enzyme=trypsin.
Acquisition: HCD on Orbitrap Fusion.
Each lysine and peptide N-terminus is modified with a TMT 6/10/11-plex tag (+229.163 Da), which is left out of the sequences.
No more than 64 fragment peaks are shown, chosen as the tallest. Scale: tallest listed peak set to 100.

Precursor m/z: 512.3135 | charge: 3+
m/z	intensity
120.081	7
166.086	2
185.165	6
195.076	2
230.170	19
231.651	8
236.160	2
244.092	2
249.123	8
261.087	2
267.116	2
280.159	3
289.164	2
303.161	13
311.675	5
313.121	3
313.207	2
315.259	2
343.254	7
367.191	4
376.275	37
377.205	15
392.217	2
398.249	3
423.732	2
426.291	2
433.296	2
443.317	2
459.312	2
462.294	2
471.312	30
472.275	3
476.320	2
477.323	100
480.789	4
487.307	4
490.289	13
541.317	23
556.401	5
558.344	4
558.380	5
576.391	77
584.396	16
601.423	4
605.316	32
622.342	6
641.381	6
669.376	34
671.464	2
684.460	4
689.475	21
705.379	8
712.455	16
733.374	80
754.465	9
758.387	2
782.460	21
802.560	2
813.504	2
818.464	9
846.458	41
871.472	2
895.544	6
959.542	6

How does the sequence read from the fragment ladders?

The precursor ion (m/z 512.3135, charge 3+) has a neutral mass of 1533.919 Da.

The y ions, taken from the C-terminus, build up from water plus a proton (19.018):
y1 376.275: +357.257 = K(+229.16)
y2 477.323: +101.048 = T
y3 576.391: +99.068 = V
y4 689.475: +113.084 = L/I
y5 802.560: +113.085 = L/I
Delta mass, final y ion to intact peptide (MH+): 732.37 = a stretch of undetermined residues

b-ion series, N-terminus onward, starting at 1.007 (a proton):
b1 377.205: +376.198 = M(+15.99) with the terminal +229.16
b2 490.289: +113.084 = L/I
b3 605.316: +115.027 = D
b4 733.374: +128.058 = Q
b5 846.458: +113.084 = L/I
b6 959.542: +113.084 = L/I
How far from the last b ion to MH+ minus water? 557.37 = a stretch of undetermined residues

Answer: the peptide is M(ox)IDQLLVTK, with calculated mass 1533.921 Da. The steps do not tell L from I, so the letters chosen there are not shown by the ladders.

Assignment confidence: 99%
Fragment annotation:
230.17  intact tag
244.09  internal DQ
376.28  y1
377.21  b1
426.29  b2-CH4SO
459.31  y2-H2O
462.29  a2
472.28  b2-H2O
477.32  y2
490.29  b2
541.32  b3-CH4SO
558.38  y3-H2O
576.39  y3
605.32  b3
669.38  b4-CH4SO
671.46  y4-H2O
689.48  y4
705.38  a4
733.37  b4
782.46  b5-CH4SO
802.56  y5
818.46  a5
846.46  b5
895.54  b6-CH4SO
959.54  b6